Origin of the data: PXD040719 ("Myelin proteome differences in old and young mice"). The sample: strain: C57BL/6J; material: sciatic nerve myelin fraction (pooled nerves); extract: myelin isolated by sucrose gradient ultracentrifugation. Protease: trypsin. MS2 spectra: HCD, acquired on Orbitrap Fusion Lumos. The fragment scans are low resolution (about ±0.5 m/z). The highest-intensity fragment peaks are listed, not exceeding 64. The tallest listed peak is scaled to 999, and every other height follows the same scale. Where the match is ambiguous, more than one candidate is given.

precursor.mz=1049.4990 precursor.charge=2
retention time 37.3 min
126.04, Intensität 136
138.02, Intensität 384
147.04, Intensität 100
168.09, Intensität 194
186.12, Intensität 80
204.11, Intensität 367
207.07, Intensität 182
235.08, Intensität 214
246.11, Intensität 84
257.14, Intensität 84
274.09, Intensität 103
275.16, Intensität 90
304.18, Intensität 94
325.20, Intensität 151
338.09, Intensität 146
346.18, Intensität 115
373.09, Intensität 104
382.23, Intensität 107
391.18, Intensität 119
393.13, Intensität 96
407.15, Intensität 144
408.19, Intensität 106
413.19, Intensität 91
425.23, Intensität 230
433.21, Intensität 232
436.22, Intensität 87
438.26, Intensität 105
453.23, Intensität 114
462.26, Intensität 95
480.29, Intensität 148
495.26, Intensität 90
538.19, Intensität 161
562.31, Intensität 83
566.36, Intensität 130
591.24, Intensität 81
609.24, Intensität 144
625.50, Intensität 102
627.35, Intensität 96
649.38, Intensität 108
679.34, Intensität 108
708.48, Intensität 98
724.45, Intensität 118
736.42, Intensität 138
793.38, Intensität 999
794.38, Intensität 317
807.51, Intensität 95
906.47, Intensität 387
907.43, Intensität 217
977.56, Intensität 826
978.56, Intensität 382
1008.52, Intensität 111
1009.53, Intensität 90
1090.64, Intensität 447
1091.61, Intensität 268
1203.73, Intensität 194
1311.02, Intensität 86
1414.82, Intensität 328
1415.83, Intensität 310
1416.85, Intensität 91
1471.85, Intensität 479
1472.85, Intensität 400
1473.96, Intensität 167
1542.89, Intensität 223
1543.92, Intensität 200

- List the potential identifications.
  SFCSMAGPNLIAIGSSESAQK [very strong]

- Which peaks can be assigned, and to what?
  y1 at 147.04 | y3 at 346.18 | y4 at 433.21 | y5 at 562.31 | y6 at 649.38 | y7 at 736.42 | y8 at 793.38 | y9 at 906.47 | y10 at 977.56 | y11 at 1090.64 | y12 at 1203.73 | y14 at 1414.82 | y15 at 1471.85 | y16 at 1542.89 | b2 at 235.08 | b3 at 338.09 | b4 at 425.23 | b6 at 627.35 | b10 at 1008.52 | y2-18 at 257.14 | b4-18 at 407.15 | b5-18 at 538.19 | b6-18 at 609.24 | a2 at 207.07 | y8 M+1 at 794.38 | y9 M+1 at 907.43 | y10 M+1 at 978.56 | b10 M+1 at 1009.53 | y11 M+1 at 1091.61 | y14 M+1 at 1415.83 | y15 M+1 at 1472.85 | y16 M+1 at 1543.92

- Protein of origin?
  N(G),N(G)-dimethylarginine dimethylaminohydrolase 1 (Ddah1, Q9CWS0), residues 176 to 196.

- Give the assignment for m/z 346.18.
  The m/z 346.18 peak is y3, meaning the last 3 residues (AQK), charge 1+.